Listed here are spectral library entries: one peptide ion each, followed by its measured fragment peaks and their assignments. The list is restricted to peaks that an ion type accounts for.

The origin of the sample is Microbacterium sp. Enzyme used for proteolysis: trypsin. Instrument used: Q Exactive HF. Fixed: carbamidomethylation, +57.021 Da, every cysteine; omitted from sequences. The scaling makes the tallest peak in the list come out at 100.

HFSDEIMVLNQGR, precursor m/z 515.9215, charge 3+
860.360; 30 b7
817.440; 28 y7
729.323; 57 b6
701.323; 10 a6
686.396; 50 y6
616.238; 53 b5
598.222; 6 b5-H2O
587.327; 100 y5
487.194; 8 b4
474.242; 67 y4
360.198; 10 y3
285.135; 28 b2
257.140; 7 a2
243.109; 8 internal NQ
213.158; 8 internal VL
186.087; 22 internal QG
185.165; 20 internal VL-CO
175.119; 43 y1
158.092; 56 y1-NH3
120.081; 52 Imm-F
110.072; 68 Imm-H
Probability: 99%

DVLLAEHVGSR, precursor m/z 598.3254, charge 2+
981.555; 25 y9
868.463; 64 y8
755.378; 86 y7
684.343; 29 y6
555.299; 33 y5
441.271; 4 b4
418.239; 17 y4
328.186; 59 b3
319.173; 17 y3
227.176; 5 internal LL
215.103; 100 b2
213.159; 4 internal VL
199.181; 16 internal LL-CO
187.108; 88 a2
175.119; 12 y1
110.072; 23 Imm-H
86.097; 77 Imm-L/I
Probability: 99%

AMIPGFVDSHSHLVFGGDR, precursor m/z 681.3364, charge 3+
1326.620; 13 y12
1211.598; 17 y11
987.507; 23 y9
900.469; 19 y8
863.920; 10 y16(2+)
763.409; 17 y7
713.350; 3 y13(2+)
650.327; 29 y6
551.256; 22 y5
516.243; 16 internal PGFVD
404.189; 13 y4
401.218; 3 internal PGFV
316.168; 5 b3
302.150; 23 internal PGF
225.099; 4 internal SH
205.099; 3 internal GF
203.085; 100 b2
175.118; 41 y1
175.090; 70 a2
155.081; 25 internal PG
Probability: 99%